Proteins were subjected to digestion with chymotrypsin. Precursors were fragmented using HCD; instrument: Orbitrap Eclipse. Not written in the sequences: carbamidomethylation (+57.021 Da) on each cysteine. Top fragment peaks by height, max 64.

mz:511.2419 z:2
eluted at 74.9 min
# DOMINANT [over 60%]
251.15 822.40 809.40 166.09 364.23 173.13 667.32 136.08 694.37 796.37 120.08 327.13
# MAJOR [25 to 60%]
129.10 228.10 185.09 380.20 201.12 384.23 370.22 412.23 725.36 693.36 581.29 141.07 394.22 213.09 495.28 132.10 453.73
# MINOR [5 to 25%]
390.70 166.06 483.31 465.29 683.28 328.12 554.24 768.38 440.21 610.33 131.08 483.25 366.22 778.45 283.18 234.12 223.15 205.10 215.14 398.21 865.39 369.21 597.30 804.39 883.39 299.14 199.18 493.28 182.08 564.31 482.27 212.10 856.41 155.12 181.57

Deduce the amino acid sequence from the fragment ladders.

The 2+ precursor at m/z 511.2419 corresponds to a neutral mass of 1020.469 Da.

Beginning at water plus a proton (19.018), read the y ions from the C-terminus:
y1 166.09: +147.07 = F
y(n) 581.29: +415.20 = a gap of unknown composition
y(n) 694.37: +113.08 = L/I
y(n) 809.40: +115.03 = D
Delta mass, final y ion to intact peptide (MH+): 212.08 = a mass that would fit D + P

For the b series, read from the N-terminus and start from a proton (1.007):
b2 213.09: +212.08 = a mass that would fit D + P
b3 328.12: +115.03 = D
b5 597.30: +269.18 = a mass that would fit L/I + R
b6 725.36: +128.06 = Q
b7 856.41: +131.05 = M
Spacing between the final b ion and MH+ minus water: 147.06 = F

The complement of y 581.29 lies 156.11 from b 597.30: R

From these steps alone: [212.08 Da]DLRQMF. Mass does not tell L from I, so L stands for either.

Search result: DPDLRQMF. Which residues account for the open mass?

212.08 Da is DP, whose residues add up to 212.080.
The whole peptide comes to 1020.470 Da, against 1020.469 measured.

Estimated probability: 99%
Peak labels: F immonium at 120.08 | y1 at 166.09 | a2 at 185.09 | b2 at 213.09 | b3 at 328.12 | y7++ at 453.73 | int PDLR at 482.27 | y4 at 581.29 | b5 at 597.30 | int PDLRQ at 610.33 | y5 at 694.37 | b6 at 725.36 | y6 at 809.40 | b7 at 856.41